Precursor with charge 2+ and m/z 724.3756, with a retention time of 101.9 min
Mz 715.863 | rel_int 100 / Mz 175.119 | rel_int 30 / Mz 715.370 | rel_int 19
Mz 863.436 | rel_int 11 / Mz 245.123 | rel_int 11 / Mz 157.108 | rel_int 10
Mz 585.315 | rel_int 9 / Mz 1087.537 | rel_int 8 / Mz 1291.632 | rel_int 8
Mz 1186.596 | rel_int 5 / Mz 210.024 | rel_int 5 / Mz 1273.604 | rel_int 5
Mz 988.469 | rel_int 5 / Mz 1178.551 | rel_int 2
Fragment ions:
175.119 → y1
863.436 → y8
1178.551 → y10
1291.632 → y11
585.315 → b4
988.469 → b8
1087.537 → b9
1186.596 → b10
157.108 → y1-H2O
245.123 → y2-NH3
715.370 → prec-H2O^2
715.863 → prec-NH3^2
Assignment: RLWESQGMVVSR (firm, 99%)
Formula: C62H102N20O18S
Precursor error: -2.4 ppm
Share of listed intensity explained: 96%
Cleavages seen: 7 of 11
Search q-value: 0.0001
From protein: Pseudouridine synthase (rluB, A0A140FWP7)
Protein positions: 211-222
Protein's organism: Pseudomonas putida
Neutral mass: 1446.737 Da

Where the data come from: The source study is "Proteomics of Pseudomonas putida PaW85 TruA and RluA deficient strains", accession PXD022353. The sample originates from Pseudomonas putida KT2440. Recorded for this sample: strain: PaW85 (KT2440 isogenic); material: whole cells; genotype: wild type; medium: M9 glucose + casamino acids; time: mid-log phase. The proteins were cleaved with trypsin. Instrument: LTQ Orbitrap XL.